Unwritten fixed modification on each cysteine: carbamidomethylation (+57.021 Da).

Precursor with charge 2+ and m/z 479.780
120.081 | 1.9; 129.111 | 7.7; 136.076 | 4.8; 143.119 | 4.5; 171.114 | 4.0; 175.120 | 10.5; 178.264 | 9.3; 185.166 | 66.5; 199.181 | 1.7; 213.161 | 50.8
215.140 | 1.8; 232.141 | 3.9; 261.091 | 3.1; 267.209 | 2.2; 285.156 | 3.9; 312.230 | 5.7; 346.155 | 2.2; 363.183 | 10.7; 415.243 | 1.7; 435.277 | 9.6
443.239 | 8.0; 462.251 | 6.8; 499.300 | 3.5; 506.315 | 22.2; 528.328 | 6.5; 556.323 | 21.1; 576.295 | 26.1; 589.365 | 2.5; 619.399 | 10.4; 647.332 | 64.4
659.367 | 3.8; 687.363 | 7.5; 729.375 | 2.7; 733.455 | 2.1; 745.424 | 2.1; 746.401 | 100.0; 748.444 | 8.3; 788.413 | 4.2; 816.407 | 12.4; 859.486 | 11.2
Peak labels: 143.12 int(VA-28), 171.11 int(VA), 175.12 y1, 185.17 a2, 213.16 b2, 232.14 y2, 285.16 int(VAN), 312.23 b3, 346.16 y3-17, 363.18 y3, 462.25 y4, 576.30 y5, 647.33 y6, 729.38 y7-17, 746.40 y7, 859.49 y8
Sequence: VLVANVMGR (0.99)
Mods: none; Share of listed intensity explained: 70%; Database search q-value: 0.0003; From protein: Hypothetical conserved protein (RHE_CH03472, Q2K4K8); Residues: 103-111; Precursor neutral mass: 957.545 Da

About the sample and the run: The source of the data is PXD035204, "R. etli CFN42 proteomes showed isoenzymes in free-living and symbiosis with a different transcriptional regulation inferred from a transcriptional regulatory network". The specimen is from Rhizobium etli CFN 42. Recorded for this sample: strain: CFN42; material: bacteroids from root nodules; setting: symbiosis with Phaseolus vulgaris; time: 18 days post-inoculation. Proteins were proteolysed with trypsin. The spectra come from LTQ, and fragmentation was by HCD.